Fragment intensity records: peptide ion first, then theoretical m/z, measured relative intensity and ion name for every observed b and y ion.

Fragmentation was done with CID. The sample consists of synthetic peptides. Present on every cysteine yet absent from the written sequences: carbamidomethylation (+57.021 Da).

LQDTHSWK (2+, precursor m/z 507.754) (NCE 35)
147.11;2 [y1],242.15;18 [b2],279.15;1 [y4 2+],298.15;1 [b5 2+],329.67;1 [y5 2+],333.19;6 [y2],357.18;7 [b3],387.18;3 [y6 2+],420.22;15 [y3],434.70;2 [b7 2+]
451.21;12 [y7 2+],458.22;3 [b4],557.28;7 [y4],595.28;7 [b5],658.33;15 [y5],682.32;6 [b6],773.36;100 [y6],868.39;8 [b7],901.42;7 [y7]

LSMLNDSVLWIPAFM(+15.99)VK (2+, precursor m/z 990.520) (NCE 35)
332.16;1 [b3],393.22;2 [y3],445.25;1 [b4],504.27;1 [y8 2+],540.29;2 [y4],559.29;1 [b5],610.35;1 [y10 2+],611.32;1 [y5],653.87;1 [y11 2+],674.32;2 [b6]
708.37;100 [y6],711.38;4 [y12 2+],761.35;1 [b7],821.46;40 [y7],860.42;7 [b8],890.46;1 [y15 2+],973.50;7 [b9],1007.54;32 [y8],1120.62;30 [y9],1159.58;16 [b10]
1219.69;5 [y10],1272.67;23 [b11],1306.72;4 [y11],1369.72;1 [b12],1421.75;2 [y12],1440.76;1 [b13],1535.79;3 [y13],1587.82;1 [b14],1648.88;1 [y14],1734.86;1 [b15]
1833.93;1 [b16]

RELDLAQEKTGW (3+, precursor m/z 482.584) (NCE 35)
200.12;6 [b3 2+],205.10;8 [y1],246.13;1 [y4 2+],257.63;1 [b4 2+],262.12;5 [y2],286.15;1 [b2],310.66;3 [y5 2+],314.18;11 [b5 2+],349.70;99 [b6 2+],363.17;6 [y3]
374.68;76 [y6 2+],410.20;17 [y7 2+],413.72;37 [b7 2+],466.75;3 [y8 2+],491.26;27 [y4],514.26;18 [b4],524.26;1 [y9 2+],542.29;12 [b9 2+],580.80;1 [y10 2+],592.82;10 [b10 2+]
620.30;87 [y5],621.33;68 [b11 2+],627.35;100 [b5],645.32;1 [y11 2+],698.38;68 [b6],748.36;73 [y6],819.40;3 [y7],826.44;4 [b7],955.48;2 [b8],1083.58;1 [b9]

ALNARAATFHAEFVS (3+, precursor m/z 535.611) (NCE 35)
185.13;1 [b2],205.12;1 [y2],299.17;1 [b3],299.18;1 [b6 2+],345.17;1 [y6 2+],352.19;1 [y3],370.21;1 [b4],385.22;1 [b8 2+],458.75;1 [b9 2+],469.22;1 [y8 2+]
481.23;1 [y4],504.74;1 [y9 2+],526.31;3 [b5],527.28;2 [b10 2+],540.26;1 [y10 2+],552.27;1 [y5],562.80;1 [b11 2+],597.35;1 [b6],618.31;1 [y11 2+],627.32;10 [b12 2+]
668.38;1 [b7],689.33;1 [y6],700.86;23 [b13 2+],710.85;2 [y13 2+],750.39;100 [b14 2+],767.39;1 [y14 2+],769.43;1 [b8],836.39;1 [y7],916.50;1 [b9],937.44;1 [y8]
1008.48;1 [y9],1079.52;1 [y10]

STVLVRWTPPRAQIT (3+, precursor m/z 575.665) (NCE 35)
189.09;3 [b2],233.15;6 [y2],288.16;3 [b3],294.68;1 [y5 2+],343.20;3 [y6 2+],361.21;1 [y3],391.73;26 [y7 2+],401.24;5 [b4],421.75;1 [b7 2+],432.25;1 [y4]
442.25;3 [y8 2+],472.27;48 [b8 2+],500.31;3 [b5],520.80;8 [b9 2+],535.29;3 [y9 2+],569.32;100 [b10 2+],588.35;1 [y5],613.34;6 [y10 2+],647.37;3 [b11 2+],656.41;4 [b6]
662.88;25 [y11 2+],685.40;9 [y6],719.42;23 [y12 2+],746.92;20 [b13 2+],768.95;30 [y13 2+],782.45;56 [y7],803.46;72 [b14 2+],819.48;1 [y14 2+],842.49;3 [b7],883.50;2 [y8]
943.54;9 [b8],1069.58;2 [y9]

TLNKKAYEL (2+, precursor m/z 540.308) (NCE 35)
215.14;34 [b2],229.14;1 [b4 2+],261.14;6 [y2],293.19;16 [b5 2+],312.17;1 [y5 2+],329.18;4 [b3],376.22;3 [y6 2+],410.24;5 [b7 2+],424.21;23 [y3],433.24;100 [y7 2+]
457.28;10 [b4],474.76;47 [b8 2+],489.78;21 [y8 2+],495.24;9 [y4],585.37;9 [b5],623.34;23 [y5],656.41;20 [b6],751.43;25 [y6],819.47;34 [b7],865.48;88 [y7]
948.51;6 [b8],978.56;1 [y8]

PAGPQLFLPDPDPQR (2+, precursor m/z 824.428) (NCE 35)
303.18;1 [y2],323.17;1 [b4],400.23;64 [y3],412.70;1 [y7 2+],451.23;3 [b5],469.24;1 [y8 2+],515.26;1 [y4],542.77;1 [y9 2+],564.31;11 [b6],599.32;2 [y10 2+]
612.31;100 [y5],663.35;1 [y11 2+],711.38;20 [b7],711.87;20 [y12 2+],727.34;3 [y6],740.38;6 [y13 2+],775.90;1 [y14 2+],824.39;1 [y7],824.47;1 [b8],921.52;1 [b9]
937.47;21 [y8],1036.55;81 [b10],1084.54;19 [y9],1133.60;1 [b11],1197.63;6 [y10],1248.63;35 [b12],1325.68;1 [y11],1345.68;1 [b13],1422.74;1 [y12],1473.74;1 [b14]
1479.76;2 [y13],1550.80;1 [y14]

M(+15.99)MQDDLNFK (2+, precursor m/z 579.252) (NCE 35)
261.16;1 [y4 2+],279.08;22 [b2],294.18;19 [y2],376.18;1 [y6 2+],407.14;24 [b3],408.22;24 [y3],440.21;5 [y7 2+],505.73;2 [y8 2+],521.31;21 [y4],522.17;15 [b4]
636.34;16 [y5],637.20;19 [b5],750.28;12 [b6],751.36;79 [y6],864.32;11 [b7],879.42;100 [y7],1010.46;10 [y8],1011.39;13 [b8]

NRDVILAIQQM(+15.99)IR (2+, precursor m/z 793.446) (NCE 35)
271.15;46 [b2],288.20;30 [y2],356.21;11 [b6 2+],386.18;96 [b3],435.24;12 [y3],438.24;12 [y7 2+],448.27;4 [b8 2+],485.25;31 [b4],512.30;16 [b9 2+],551.33;15 [y9 2+]
563.30;19 [y4],576.33;32 [b10 2+],598.33;56 [b5],658.37;59 [y11 2+],691.36;59 [y5],706.39;35 [b12 2+],711.41;100 [b6],736.42;69 [y12 2+],782.45;92 [b7],804.44;24 [y6]
875.48;78 [y7],895.54;82 [b8],988.56;83 [y8],1023.59;50 [b9],1101.64;35 [y9],1151.65;42 [b10],1200.71;73 [y10],1298.69;29 [b11],1315.74;75 [y11],1411.77;40 [b12]